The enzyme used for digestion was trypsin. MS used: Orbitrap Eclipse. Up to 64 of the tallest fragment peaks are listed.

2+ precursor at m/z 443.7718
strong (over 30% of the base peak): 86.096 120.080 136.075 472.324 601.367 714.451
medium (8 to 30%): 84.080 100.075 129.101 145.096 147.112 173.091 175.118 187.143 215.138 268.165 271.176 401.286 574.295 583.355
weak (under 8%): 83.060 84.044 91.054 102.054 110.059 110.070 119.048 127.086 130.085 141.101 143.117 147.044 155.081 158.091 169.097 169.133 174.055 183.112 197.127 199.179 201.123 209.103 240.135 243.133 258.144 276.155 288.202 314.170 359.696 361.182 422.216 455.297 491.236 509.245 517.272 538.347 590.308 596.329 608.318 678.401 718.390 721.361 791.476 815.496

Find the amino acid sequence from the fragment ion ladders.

With m/z 443.7718 and charge 2+, the precursor has a neutral mass of 885.529 Da.

y ladder, starting at 19.018 for water plus a proton, read from the C-terminus:
y1 175.118: +156.100 = R
y2 288.202: +113.084 = L/I
y3 401.286: +113.084 = L/I
y4 472.324: +71.038 = A
y5 601.367: +129.043 = E
y6 714.451: +113.084 = L/I
y7 815.496: +101.045 = T
Last y ion to MH+: 71.04 = A

The peptide comes out as ATIEAILR, calculated mass 885.528 Da. Note that the steps do not separate L from I.

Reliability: 99%
Assignments:
- E-18 immonium, 84.044
- L/I immonium, 86.096
- E immonium, 102.054
- a2, 145.096
- b2-18, 155.081
- y1-17, 158.091
- b2, 173.091
- y1, 175.118
- internal TI-28, 187.143
- internal TI-18, 197.127
- internal TI, 215.138
- internal IE, 243.133
- b3-18, 268.165
- y2-17, 271.176
- y2, 288.202
- internal IEA, 314.170
- y3, 401.286
- y4-17, 455.297
- y4, 472.324
- y5-18, 583.355
- y5, 601.367
- y6, 714.451
- y7, 815.496